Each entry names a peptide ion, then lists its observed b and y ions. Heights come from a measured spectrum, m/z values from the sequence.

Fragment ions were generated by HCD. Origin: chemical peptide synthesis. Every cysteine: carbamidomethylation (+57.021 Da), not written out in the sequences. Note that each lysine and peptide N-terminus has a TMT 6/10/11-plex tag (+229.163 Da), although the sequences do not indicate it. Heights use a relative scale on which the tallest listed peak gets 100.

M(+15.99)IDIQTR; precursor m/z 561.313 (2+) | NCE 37
175.119:33.3 <y1+>
517.309:100.0 <y4+>
605.317:20.0 <b3+>
632.336:6.7 <y5+>
718.401:6.7 <b4+>
745.420:13.3 <y6+>

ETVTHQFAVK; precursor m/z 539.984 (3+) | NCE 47
359.213:38.0 <b1+>
376.276:95.0 <y1+>
399.221:13.0 <b5++>
460.260:88.0 <b2+>
463.251:14.0 <b6++>
475.344:48.0 <y2+>
546.381:52.0 <y3+>
559.329:87.0 <b3+>
660.377:100.0 <b4+>
693.450:33.0 <y4+>
797.435:9.0 <b5+>
821.508:5.0 <y5+>

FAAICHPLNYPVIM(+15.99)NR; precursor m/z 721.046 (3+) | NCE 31
175.119:8.0 <y1+>
448.276:6.0 <b2+>
465.247:35.0 <b6++>
513.773:7.0 <b7++>
519.313:19.0 <b3+>
570.315:28.0 <b8++>
616.826:20.0 <y10++>
627.337:40.0 <b9++>
632.397:32.0 <b4+>
685.356:7.0 <y11++>
708.868:35.0 <b10++>
745.403:76.0 <y6+>
792.428:100.0 <b5+>
806.929:10.0 <b12++>
908.466:23.0 <y7+>
929.486:62.0 <b6+>
1022.509:43.0 <y8+>
1135.593:14.0 <y9+>
1232.646:38.0 <y10+>

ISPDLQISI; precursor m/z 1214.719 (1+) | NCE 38
219.134:2.0 <y2+>
343.254:52.0 <b1+>
430.286:52.0 <b2+>
642.366:100.0 <b4+>
755.450:25.0 <b5+>
785.440:1.0 <y7+>
883.509:43.0 <b6+>
996.593:6.0 <b7+>
1083.625:3.0 <b8+>

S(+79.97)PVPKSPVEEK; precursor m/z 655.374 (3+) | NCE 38
376.276:18.0 <y1+>
397.169:63.0 <b1+>
415.745:3.0 <y5++>
505.318:14.0 <y2+>
524.304:4.0 <b5++>
567.820:2.0 <b6++>
593.290:10.0 <b3+>
634.361:13.0 <y3+>
637.890:3.0 <y7++>
665.880:1.0 <b8++>
686.416:100.0 <y8++>
730.402:1.0 <b9++>
733.429:3.0 <y4+>
735.950:3.0 <y9++>
784.477:36.0 <y10++>
830.482:18.0 <y5+>
917.514:7.0 <y6+>
1371.825:2.0 <y8+>

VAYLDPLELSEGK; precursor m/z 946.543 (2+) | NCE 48
329.239:100.0 <b1+>
376.276:12.0 <y1+>
400.276:96.0 <b2+>
433.297:26.0 <y2+>
562.340:10.0 <y3+>
563.339:40.0 <b3+>
649.372:11.0 <y4+>
676.423:8.0 <b4+>
762.456:6.0 <y5+>
791.450:24.0 <b5+>
891.498:3.0 <y6+>
1004.583:1.0 <y7+>
1101.635:3.0 <y8+>

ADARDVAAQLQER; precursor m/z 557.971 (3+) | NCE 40
175.119:54.0 <y1+>
301.207:13.0 <b1+>
304.162:6.0 <y2+>
322.190:9.0 <b4++>
379.703:28.0 <b5++>
416.234:95.0 <b2+>
429.238:4.0 <b6++>
432.220:10.0 <y3+>
464.756:12.0 <b7++>
487.271:11.0 <b3+>
500.275:23.0 <b8++>
545.304:16.0 <y4+>
564.304:52.0 <b9++>
593.320:2.0 <y10++>
620.846:13.0 <b10++>
628.839:100.0 <y11++>
673.363:16.0 <y5+>
684.875:8.0 <b11++>
686.352:3.0 <y12++>
744.400:32.0 <y6+>
749.397:6.0 <b12++>
758.399:23.0 <b5+>
815.437:38.0 <y7+>
914.505:22.0 <y8+>
928.505:2.0 <b7+>
999.542:4.0 <b8+>
1029.532:21.0 <y9+>
1127.601:5.0 <b9+>
1240.685:3.0 <b10+>

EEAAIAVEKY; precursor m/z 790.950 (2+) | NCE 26
359.213:26.0 <b1+>
488.255:38.0 <b2+>
539.339:37.0 <y2+>
559.292:27.0 <b3+>
630.330:40.0 <b4+>
668.382:31.0 <y3+>
700.414:100.0 <b9++>
743.414:68.0 <b5+>
767.450:35.0 <y4+>
814.451:46.0 <b6+>
838.487:83.0 <y5+>
913.519:43.0 <b7+>
951.571:40.0 <y6+>
1022.608:33.0 <y7+>
1042.562:34.0 <b8+>
1093.646:39.0 <y8+>
1222.688:27.0 <y9+>